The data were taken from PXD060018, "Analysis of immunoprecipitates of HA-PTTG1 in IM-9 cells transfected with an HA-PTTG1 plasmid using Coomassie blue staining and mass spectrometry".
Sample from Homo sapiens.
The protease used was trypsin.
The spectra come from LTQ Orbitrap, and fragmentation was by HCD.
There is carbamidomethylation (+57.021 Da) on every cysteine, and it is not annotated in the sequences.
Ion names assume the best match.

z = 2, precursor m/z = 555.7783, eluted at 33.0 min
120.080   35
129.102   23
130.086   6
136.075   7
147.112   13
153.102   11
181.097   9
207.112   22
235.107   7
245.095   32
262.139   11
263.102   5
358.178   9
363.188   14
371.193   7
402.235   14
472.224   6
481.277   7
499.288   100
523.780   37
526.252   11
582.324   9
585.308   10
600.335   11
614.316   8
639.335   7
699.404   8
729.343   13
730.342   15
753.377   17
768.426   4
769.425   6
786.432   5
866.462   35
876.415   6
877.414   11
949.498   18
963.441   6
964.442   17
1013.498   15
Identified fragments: 147.11 y1 | 262.14 y2 | 363.19 y3 | 526.25 y4 | 639.34 y5 | 753.38 y6 | 866.46 y7 | 1013.50 y8 | 245.10 b2 | 358.18 b3 | 472.22 b4 | 585.31 b5 | 964.44 b8 | 129.10 y1-H2O | 130.09 y1-NH3 | 949.50 y8-CH4SO | 181.10 b2-CH4SO | 523.78 precursor-CH4SO²⁺ | 136.08 immonium Y
Leading candidate: PM[Oxidation]INLYTDK, probability 98%
Elemental formula: C49H79N11O16S; Explained intensity: 49%; Bond coverage: 8 of 8; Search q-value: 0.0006; From protein: TATA-binding protein-associated factor 2N (TAF15, Q92804); Protein positions: 269-277; Measured neutral mass: 1109.542 Da; Residues whose order the peaks leave open: none